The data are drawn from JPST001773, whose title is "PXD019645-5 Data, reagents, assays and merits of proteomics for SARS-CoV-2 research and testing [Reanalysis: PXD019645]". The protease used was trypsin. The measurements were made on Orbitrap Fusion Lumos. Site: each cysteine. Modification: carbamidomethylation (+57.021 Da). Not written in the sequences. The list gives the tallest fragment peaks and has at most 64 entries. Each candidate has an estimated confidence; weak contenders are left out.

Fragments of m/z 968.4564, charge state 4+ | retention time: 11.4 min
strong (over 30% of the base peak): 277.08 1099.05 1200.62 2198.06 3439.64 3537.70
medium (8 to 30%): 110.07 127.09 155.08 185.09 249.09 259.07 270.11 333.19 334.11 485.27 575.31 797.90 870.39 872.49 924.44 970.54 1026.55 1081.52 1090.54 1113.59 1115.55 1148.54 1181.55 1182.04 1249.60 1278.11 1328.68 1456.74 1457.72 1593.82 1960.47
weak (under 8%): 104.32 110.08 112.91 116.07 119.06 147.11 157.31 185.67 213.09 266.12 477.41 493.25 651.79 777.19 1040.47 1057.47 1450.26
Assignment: M(+15.99)EGPPPTYSEVIGHYPGSSFQHQQSSGPPSLLEGTR (fairly high)
PTMs: oxidation on M1; Monoisotopic mass: 3869.7955 Da; Share of listed intensity explained: 49%; Bonds covered: 12 of 35; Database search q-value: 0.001; Measured neutral mass: 3869.796 Da
Fragment ions: {"y3": 333.19, "y5": 575.31, "y8": 872.49, "y9^2": 485.27, "y10": 1026.55, "y11": 1113.59, "y12": 1200.62, "y13": 1328.68, "y14": 1456.74, "y21^2": 1099.05, "y33": 3537.70, "b2": 277.08, "b3": 334.11, "b2-64": 213.09, "b2-18": 259.07, "b3-64": 270.11, "a2": 249.09, "int GP-28": 127.09, "int GP": 155.08, "int PS": 185.09, "H immonium": 110.07}